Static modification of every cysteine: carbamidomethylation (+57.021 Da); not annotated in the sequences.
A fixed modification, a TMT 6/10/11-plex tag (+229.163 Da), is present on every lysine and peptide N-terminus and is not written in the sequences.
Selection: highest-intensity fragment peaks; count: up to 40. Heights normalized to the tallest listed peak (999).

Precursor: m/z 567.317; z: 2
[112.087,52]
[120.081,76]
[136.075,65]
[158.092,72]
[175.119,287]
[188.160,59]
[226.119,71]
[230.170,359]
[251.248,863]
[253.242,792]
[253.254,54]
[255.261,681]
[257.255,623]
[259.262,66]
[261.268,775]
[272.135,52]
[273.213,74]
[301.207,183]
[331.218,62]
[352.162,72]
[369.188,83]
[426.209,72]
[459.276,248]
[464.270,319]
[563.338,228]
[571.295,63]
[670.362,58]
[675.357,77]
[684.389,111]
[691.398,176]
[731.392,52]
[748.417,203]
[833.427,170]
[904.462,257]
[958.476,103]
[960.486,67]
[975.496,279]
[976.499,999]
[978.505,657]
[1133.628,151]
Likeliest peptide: AYVQGPNR (confidence 99%)
Modifications: only the fixed ones
Molecular formula: C47[13C]4H81N14[15N]O14
Explained intensity: 28%
Backbone bonds with an ion: 6 of 7
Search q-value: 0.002
Peak identities:
[112.087,52] = imm. R-NH3
[120.081,76] = n/a
[136.075,65] = imm. Y
[158.092,72] = y1-NH3
[175.119,287] = y1
[188.160,59] = n/a
[226.119,71] = n/a
[230.170,359] = whole tag
[251.248,863] = n/a
[253.242,792] = n/a
[253.254,54] = n/a
[255.261,681] = n/a
[257.255,623] = n/a
[259.262,66] = n/a
[261.268,775] = n/a
[272.135,52] = y2-NH3
[273.213,74] = a1
[301.207,183] = b1
[331.218,62] = n/a
[352.162,72] = n/a
[369.188,83] = y3-NH3
[426.209,72] = y4-NH3
[459.276,248] = n/a
[464.270,319] = b2
[563.338,228] = b3
[571.295,63] = y5
[670.362,58] = y6
[675.357,77] = n/a
[684.389,111] = n/a
[691.398,176] = b4
[731.392,52] = b5-NH3
[748.417,203] = b5
[833.427,170] = y7
[904.462,257] = n/a
[958.476,103] = n/a
[960.486,67] = n/a
[975.496,279] = n/a
[976.499,999] = n/a
[978.505,657] = n/a
[1133.628,151] = precursor

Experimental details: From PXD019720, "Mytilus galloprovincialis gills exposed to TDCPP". The sample originates from Mytilus galloprovincialis. Sample conditions: run type: fraction series; material: gills; mixed conditions: control, solvent control (acetone) and TDCPP 10 µg/L at 7 and 28 days; extract: high pH reversed-phase peptide fraction; fraction: fraction 4. Enzymatic digestion was performed using trypsin. Spectrometer: LTQ Orbitrap Elite.